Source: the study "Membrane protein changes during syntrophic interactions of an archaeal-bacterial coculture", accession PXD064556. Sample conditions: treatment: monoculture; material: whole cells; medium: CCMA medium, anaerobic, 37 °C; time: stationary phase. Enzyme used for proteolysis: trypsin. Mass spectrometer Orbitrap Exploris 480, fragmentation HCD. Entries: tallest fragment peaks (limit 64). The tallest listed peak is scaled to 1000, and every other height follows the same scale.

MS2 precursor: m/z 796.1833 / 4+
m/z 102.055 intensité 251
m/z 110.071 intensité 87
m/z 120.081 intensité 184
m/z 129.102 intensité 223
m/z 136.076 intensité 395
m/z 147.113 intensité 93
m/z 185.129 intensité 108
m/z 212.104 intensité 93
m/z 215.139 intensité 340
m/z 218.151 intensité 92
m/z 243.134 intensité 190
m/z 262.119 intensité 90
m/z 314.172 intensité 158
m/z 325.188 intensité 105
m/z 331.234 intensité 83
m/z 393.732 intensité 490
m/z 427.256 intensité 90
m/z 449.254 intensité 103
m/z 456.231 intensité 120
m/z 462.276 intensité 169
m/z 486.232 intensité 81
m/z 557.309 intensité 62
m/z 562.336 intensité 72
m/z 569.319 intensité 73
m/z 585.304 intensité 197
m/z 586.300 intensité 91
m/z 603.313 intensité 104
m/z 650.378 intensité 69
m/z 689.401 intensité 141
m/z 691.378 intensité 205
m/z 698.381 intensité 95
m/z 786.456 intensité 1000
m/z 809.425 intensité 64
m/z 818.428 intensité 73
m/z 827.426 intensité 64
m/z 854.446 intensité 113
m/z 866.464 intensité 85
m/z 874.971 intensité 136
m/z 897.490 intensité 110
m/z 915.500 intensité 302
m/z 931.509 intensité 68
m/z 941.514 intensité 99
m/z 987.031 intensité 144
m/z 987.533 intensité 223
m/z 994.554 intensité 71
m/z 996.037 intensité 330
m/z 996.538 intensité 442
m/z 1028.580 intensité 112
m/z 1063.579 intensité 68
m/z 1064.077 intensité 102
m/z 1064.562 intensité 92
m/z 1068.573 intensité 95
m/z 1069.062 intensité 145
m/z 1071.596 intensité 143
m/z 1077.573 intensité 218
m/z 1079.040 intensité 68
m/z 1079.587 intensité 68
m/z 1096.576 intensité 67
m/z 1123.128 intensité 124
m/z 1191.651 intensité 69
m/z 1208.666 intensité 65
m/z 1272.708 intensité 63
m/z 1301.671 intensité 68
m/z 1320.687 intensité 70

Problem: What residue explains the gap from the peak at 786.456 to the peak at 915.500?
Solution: The step is 129.044; glutamate (E) has residue mass 129.043 and matches it.

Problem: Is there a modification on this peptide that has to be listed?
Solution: Nope.

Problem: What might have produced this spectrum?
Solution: ELFNVLEKNNVPTHLIEYIEPNIMIAK 99%

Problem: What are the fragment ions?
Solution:
a1 102.055
imm. H 110.071
imm. F 120.081
y1-H2O 129.102
imm. Y 136.076
y1 147.113
internal IA 185.129
internal PN 212.104
a2 215.139
y2 218.151
b2 243.134
internal FN 262.119
internal PNI 325.188
y3 331.234
y7(2+) 393.732
y8-H2O(2+) 449.254
internal PNIM 456.231
y4 462.276
b4-H2O 486.232
internal PTHLI 562.336
b5-H2O 585.304
b5 603.313
y6 689.401
internal PTHLIE 691.378
b6-H2O 698.381
y7 786.456
b14-H2O(2+) 809.425
b14(2+) 818.428
b7-H2O 827.426
b15-NH3(2+) 866.464
b15(2+) 874.971
y8-H2O 897.490
y8 915.500
b16(2+) 931.509
y16(2+) 941.514
b17-H2O(2+) 987.031
b17-NH3(2+) 987.533
b17(2+) 996.037
b17(2+) M+1 996.538
y9 1028.580
b18-H2O(2+) 1068.573
b18-NH3(2+) 1069.062
b18(2+) 1077.573
y19-NH3(2+) 1096.576
y10 1191.651
y11 1320.687

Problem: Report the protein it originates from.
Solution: Phosphoribosylaminoimidazole-succinocarboxamide synthase (purC, Q6LZT3, Methanococcus maripaludis), residues 65 to 91.

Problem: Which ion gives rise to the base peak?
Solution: m/z 786.456: y7, the last 7 residues (PNIMIAK), charge 1+.